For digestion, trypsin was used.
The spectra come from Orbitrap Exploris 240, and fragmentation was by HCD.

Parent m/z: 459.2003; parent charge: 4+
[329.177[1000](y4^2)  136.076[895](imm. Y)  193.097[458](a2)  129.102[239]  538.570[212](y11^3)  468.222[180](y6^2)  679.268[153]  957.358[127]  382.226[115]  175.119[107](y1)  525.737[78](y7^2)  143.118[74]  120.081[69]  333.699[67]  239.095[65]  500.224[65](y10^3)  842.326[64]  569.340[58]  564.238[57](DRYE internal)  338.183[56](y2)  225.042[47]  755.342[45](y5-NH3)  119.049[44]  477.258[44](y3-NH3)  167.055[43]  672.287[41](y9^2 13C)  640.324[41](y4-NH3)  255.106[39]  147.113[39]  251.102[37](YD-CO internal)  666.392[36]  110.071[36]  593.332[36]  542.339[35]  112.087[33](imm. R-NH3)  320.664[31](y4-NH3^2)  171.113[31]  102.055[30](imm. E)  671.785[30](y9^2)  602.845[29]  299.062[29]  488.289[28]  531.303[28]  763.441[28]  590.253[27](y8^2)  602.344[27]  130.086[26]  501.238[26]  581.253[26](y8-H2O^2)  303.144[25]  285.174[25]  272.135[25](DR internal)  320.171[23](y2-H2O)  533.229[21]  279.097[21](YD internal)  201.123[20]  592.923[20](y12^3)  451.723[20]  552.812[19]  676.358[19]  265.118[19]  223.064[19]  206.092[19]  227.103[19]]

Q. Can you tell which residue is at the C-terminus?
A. Arginine, symbol R.

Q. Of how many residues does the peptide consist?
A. It contains 13 residues.

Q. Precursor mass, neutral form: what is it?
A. The expression (m/z − 1.00728) × 4 evaluates to 1832.772 Da.

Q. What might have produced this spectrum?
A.
1. GYDRYEDYDYRYR - secure